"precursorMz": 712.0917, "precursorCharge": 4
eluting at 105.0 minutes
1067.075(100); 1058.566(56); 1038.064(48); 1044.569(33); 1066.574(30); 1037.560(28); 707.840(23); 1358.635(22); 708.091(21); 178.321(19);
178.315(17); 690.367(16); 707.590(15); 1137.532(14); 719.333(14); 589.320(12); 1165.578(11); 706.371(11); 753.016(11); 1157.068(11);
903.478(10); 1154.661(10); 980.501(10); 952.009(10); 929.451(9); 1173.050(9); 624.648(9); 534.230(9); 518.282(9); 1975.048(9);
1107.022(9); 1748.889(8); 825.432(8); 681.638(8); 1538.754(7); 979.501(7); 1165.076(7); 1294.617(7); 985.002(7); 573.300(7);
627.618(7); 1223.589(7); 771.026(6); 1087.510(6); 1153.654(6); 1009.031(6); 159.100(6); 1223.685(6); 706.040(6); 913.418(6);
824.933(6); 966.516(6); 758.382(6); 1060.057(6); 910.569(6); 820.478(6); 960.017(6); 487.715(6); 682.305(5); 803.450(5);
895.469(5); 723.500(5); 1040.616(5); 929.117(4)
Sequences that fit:
1) DTYHSAADLPGWQASHAAYLTAIEEK: fairly high
Mods: none | Formula: C127H185N33O42 | Calculated mass: 2844.3355 Da | Precursor error: +0.8 ppm | Bond coverage: 11 of 25 | Order not shown by the fragments: D1-H4, S5-D8, P10-W12, Q13-A17, I23-E25
Peak assignments: 487.715 b9++; 518.282 y4; 534.230 c4; 573.300 z5; 589.320 y5; 624.648 y17+++; 681.638 b19+++; 690.367 y6; 707.590 precursor-H2O++++; 707.840 precursor-NH3++++; 708.091 precursor-NH3++++ isotope; 719.333 b20+++; 753.016 b21+++; 758.382 z14++; 803.450 y7; 913.418 c17++; 966.516 y8; 985.002 z18++; 1037.560 y9; 1137.532 c21++; 1157.068 z22++; 1165.076 y22++; 1165.578 y22++ isotope; 1173.050 c22++; 1358.635 c25++

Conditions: The sample: organism: Homo sapiens; method: Orbitrap Fusion Lumos, trypsin digest, EThcD. For digestion, trypsin was used. Dissociation method: EThcD.